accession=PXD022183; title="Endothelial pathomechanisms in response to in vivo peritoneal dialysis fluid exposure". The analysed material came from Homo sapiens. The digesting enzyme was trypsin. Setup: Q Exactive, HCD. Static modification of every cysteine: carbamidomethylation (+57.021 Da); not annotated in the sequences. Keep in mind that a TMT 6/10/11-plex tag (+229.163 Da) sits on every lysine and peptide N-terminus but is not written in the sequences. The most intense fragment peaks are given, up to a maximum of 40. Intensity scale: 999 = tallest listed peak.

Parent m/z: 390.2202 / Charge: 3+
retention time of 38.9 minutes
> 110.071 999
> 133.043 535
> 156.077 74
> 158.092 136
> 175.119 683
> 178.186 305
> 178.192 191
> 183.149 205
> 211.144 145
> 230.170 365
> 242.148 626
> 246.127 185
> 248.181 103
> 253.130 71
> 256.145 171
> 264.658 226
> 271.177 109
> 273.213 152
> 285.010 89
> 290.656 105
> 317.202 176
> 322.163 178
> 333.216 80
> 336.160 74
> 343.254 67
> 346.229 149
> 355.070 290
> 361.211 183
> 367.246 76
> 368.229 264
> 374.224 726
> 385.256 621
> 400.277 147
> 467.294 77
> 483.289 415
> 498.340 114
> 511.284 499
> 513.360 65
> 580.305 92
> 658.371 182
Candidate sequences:
1. SGHCIPLR	99%
Modified residues: only the fixed ones
Error: +0.2 ppm
Intensity explained: 67%
Backbone bonds with an ion: 6 of 7
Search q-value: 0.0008
Source protein: Prolow-density lipoprotein receptor-related protein 1 (LRP1, Q07954)
Protein positions: 3622-3629
Assigned peaks:
110.071 imm H
133.043 imm C(cam)
158.092 y1-NH3
175.119 y1
183.149 IP-CO internal
211.144 IP internal
230.170 tag ion
256.145 b3++
271.177 y2-NH3
317.202 b1
336.160 b4++
346.229 a2
367.246 y3-H2O
368.229 y3-NH3
374.224 b2
385.256 y3
483.289 a3
498.340 y4
511.284 b3
658.371 y5